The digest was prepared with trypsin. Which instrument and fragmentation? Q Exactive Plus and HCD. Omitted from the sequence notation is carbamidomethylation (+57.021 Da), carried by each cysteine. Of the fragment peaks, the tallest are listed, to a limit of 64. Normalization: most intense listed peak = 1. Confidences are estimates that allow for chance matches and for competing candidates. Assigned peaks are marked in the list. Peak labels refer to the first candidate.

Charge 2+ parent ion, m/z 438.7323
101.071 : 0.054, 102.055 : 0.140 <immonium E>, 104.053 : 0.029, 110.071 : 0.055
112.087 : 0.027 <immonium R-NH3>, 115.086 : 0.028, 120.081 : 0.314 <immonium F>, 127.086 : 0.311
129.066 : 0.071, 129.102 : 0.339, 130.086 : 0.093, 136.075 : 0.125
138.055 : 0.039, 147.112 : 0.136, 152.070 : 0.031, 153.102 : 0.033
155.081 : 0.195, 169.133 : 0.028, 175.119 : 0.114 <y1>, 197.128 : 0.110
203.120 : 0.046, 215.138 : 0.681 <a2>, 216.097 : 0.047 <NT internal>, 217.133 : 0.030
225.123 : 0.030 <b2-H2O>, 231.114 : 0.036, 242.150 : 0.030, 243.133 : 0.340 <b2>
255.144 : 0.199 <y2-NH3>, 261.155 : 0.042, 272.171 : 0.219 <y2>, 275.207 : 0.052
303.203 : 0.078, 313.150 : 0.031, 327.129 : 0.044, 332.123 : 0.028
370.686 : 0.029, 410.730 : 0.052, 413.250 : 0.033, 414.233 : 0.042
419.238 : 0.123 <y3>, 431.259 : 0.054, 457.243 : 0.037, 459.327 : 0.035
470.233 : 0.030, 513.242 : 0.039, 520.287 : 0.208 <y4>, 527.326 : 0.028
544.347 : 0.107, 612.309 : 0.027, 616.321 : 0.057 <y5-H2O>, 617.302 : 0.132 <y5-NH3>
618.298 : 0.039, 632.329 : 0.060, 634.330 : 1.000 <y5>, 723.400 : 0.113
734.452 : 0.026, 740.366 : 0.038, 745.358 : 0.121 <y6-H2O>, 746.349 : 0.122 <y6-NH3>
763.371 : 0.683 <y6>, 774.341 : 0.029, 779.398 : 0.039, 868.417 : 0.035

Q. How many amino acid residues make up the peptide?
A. Its length is 7 residues.

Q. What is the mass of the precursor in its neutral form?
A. A neutral mass of 875.450 Da follows from (m/z − 1.00728) × 2.

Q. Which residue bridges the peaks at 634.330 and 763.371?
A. Delta = 129.041; match: glutamate (E) (residue mass 129.043).

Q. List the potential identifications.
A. IENTFPR [99%]

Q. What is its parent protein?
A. assimilatory sulfite reductase (ferredoxin) (AXG93_2520s1130, A0A176W3K7), residues 446 to 452 (other genes whose proteins hold it: 1).

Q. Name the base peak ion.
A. That's y5 at m/z 634.330, in other words the last 5 residues (NTFPR), charge 1+.

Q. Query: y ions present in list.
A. y1, y2, y3, y4, y5 and y6.

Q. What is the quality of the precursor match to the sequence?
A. Theoretical m/z 438.7323; mass error -0.1 ppm.